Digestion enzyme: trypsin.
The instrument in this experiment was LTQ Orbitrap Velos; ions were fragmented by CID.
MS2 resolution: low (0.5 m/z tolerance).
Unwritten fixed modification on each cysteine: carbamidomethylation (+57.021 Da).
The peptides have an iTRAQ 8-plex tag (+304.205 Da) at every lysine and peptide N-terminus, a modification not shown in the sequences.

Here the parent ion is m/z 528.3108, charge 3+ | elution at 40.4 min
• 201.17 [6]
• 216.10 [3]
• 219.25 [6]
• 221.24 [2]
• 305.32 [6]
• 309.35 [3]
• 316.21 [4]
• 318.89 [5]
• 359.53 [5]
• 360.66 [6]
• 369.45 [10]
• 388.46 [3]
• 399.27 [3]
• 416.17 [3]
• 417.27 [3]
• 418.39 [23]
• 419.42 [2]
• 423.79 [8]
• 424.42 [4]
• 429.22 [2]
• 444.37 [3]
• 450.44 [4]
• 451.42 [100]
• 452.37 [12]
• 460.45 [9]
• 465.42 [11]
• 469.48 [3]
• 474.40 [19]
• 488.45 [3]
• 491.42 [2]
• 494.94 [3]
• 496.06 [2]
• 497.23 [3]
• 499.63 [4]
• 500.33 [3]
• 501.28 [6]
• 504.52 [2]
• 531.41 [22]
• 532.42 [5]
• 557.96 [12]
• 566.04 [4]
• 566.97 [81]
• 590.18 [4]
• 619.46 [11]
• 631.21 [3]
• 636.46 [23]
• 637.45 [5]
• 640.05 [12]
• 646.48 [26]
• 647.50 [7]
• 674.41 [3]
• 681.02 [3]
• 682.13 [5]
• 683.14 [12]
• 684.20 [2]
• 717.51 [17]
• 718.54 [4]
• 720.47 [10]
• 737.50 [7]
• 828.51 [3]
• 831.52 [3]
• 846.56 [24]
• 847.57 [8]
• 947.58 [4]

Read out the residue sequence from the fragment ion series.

Precursor: m/z 528.3108; charge: 3+; neutral mass: 1581.911 Da.

y ions, from the C-terminus, starting at water plus a proton (19.018):
y1 451.42: +432.40 = K(+304.21)
y3 636.46: +185.04 = maybe A + N, or G + Q; order not shown
y4 737.50: +101.04 = T
MH+ exceeds the last y ion by 845.42, corresponding to a stretch that the mass alone does not identify

Stepping through the b ions from the N-terminus, beginning from a proton (1.007):
b1 418.39: +417.38 = L/I with the terminal +304.21
b2 531.41: +113.02 = L/I
b3 646.48: +115.07 = D
b4 717.51: +71.03 = A
b5 846.56: +129.05 = E
b6 947.58: +101.02 = T
Last b ion to whole peptide (MH+, less water): 617.33 = a stretch that the mass alone does not identify

These singly charged ions give only part of the sequence: LLDAET<185.04>K. Read L as L or I.

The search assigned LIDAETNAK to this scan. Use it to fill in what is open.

The gap of 185.04 is NA, calculated 185.080.
The whole peptide comes to 1581.919 Da, against 1581.911 measured.

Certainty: very high, 99%
Ion assignments: 369.45 y4(2+), 418.39 b1, 419.42 b1 13C, 423.79 b5(2+), 451.42 y1, 452.37 y1 13C, 460.45 y6-18(2+), 465.42 b6-18(2+), 469.48 y6(2+), 474.40 b6(2+), 531.41 b2, 532.42 b2 13C, 557.96 b8-18(2+), 566.97 b8(2+), 619.46 y3-17, 636.46 y3, 637.45 y3 13C, 646.48 b3, 647.50 b3 13C, 717.51 b4, 718.54 b4 13C, 720.47 y4-17, 737.50 y4, 828.51 b5-18, 846.56 b5, 847.57 b5 13C, 947.58 b6